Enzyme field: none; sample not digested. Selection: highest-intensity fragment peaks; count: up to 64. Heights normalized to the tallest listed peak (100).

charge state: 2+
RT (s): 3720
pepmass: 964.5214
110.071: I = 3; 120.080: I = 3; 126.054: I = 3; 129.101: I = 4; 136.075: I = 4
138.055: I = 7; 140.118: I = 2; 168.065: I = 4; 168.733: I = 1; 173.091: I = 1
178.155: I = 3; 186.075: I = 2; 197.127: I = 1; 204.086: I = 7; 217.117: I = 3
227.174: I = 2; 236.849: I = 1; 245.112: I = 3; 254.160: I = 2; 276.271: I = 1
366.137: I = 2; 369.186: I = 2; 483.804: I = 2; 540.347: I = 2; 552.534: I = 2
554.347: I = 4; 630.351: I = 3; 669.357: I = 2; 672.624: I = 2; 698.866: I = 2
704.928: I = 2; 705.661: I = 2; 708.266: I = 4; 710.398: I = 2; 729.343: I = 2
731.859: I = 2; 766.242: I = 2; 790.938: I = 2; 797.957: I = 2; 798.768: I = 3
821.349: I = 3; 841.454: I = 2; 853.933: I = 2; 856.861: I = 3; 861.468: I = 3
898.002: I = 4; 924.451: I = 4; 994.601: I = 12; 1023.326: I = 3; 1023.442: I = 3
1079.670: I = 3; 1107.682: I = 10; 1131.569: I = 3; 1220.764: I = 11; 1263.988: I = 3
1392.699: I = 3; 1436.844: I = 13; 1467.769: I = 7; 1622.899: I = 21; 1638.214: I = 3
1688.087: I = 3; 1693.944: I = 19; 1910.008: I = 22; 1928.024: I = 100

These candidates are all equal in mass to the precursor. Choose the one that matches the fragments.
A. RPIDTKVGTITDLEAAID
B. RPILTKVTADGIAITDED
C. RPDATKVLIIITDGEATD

It's C: RPDATKVLIIITDGEATD.

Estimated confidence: 99%
Assignments: 708.266 [y7] | 821.349 [y8] | 254.160 [b2] | 369.186 [b3] | 669.357 [b6] | 994.601 [b9] | 1107.682 [b10] | 554.347 [b10++] | 1220.764 [b11] | 1436.844 [b13] | 1622.899 [b15] | 1693.944 [b16] | 898.002 [b17++] | 1928.024 [parent]